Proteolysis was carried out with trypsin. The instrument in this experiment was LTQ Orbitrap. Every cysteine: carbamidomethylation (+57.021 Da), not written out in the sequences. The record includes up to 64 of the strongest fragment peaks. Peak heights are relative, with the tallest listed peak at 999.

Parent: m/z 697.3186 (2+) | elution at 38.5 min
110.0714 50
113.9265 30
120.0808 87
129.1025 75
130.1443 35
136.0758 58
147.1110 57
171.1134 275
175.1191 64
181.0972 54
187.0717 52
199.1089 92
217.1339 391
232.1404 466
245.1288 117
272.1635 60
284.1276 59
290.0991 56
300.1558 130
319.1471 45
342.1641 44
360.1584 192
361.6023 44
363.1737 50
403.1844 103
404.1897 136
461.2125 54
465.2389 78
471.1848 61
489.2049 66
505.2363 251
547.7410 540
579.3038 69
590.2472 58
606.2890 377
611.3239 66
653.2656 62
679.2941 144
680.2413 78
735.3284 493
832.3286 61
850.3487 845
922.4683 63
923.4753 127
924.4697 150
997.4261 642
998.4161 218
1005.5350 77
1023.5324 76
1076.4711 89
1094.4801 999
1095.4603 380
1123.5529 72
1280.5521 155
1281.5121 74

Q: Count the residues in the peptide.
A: Peptide length = 13 residues.

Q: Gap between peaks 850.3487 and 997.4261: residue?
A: Taking the difference yields 147.0774, in agreement with phenylalanine (F), residue mass 147.0684.

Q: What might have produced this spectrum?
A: LGEPFDETTGDGR, confident

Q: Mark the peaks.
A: 1094.4801 (y(10)), 850.3487 (y(8)), 997.4261 (y(9)), 547.7410 (y(10)²⁺), 735.3284 (y(7)), 232.1404 (y(2)), 217.1339 (PF-CO internal), 606.2890 (y(6)), 171.1134 (b(2)), 505.2363 (y(5)), 360.1584 (PFD internal), 1280.5521 (y(12)), 404.1897 (y(4)), 300.1558 (b(3)), 245.1288 (PF internal), 1076.4711 (y(10)-H2O), 120.0808 (imm(F)), 175.1191 (y(1)), 272.1635 (a(3)), 590.2472 (PFDET internal), 187.0717 (GE internal)

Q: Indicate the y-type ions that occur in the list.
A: y1, y2, y4, y5, y6, y7, y8, y9, y10 and y12.

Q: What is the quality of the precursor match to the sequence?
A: m/z calculated: 697.3151. Resulting error: +5.0 ppm.

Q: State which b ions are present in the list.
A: b2 and b3.

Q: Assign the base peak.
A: m/z 1094.4801 is due to y(10), that is, the last 10 residues (PFDETTGDGR), charge 1+.